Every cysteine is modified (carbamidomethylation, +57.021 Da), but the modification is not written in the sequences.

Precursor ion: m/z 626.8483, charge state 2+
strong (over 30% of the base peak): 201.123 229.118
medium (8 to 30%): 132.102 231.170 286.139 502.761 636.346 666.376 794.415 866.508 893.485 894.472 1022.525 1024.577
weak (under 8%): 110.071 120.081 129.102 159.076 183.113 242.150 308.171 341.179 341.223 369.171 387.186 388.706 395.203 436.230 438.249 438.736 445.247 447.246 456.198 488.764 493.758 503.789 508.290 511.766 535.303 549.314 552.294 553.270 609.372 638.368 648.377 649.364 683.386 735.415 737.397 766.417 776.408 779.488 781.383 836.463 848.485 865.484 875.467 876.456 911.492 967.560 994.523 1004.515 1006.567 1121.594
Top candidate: DLGTSLGHLQVL - very strong
Modified residues: none; Formula: C55H93N15O18; Calculated monoisotopic mass: 1251.6823 Da; Mass error: -0.2 ppm; Share of listed intensity explained: 68%; Bond coverage: 8 of 11; Specificity: one end was not made by the enzyme; Order not fixed by the main ion series: D1-L2, S5-G7
Matched peaks:
mz,ion
132.102,y1
231.170,y2
609.372,y5
866.508,y8
967.560,y9
1024.577,y10
229.118,b2
286.139,b3
387.186,b4
781.383,b8
894.472,b9
1022.525,b10
511.766,b10^2
1121.594,b11
341.223,y3-H2O
649.364,y6-NH3
1006.567,y10-H2O
503.789,y10-H2O^2
876.456,b9-H2O
438.736,b9-H2O^2
1004.515,b10-H2O
502.761,b10-H2O^2
552.294,b11-H2O^2
201.123,a2
994.523,a10
159.076,internal GT
242.150,internal LQ
308.171,internal LGH
395.203,internal SLGH
436.230,internal GHLQ
110.071,H immonium

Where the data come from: Fragmentation was carried out by HCD, with Orbitrap Fusion ETD as the instrument. Sample: chemically synthesised peptides.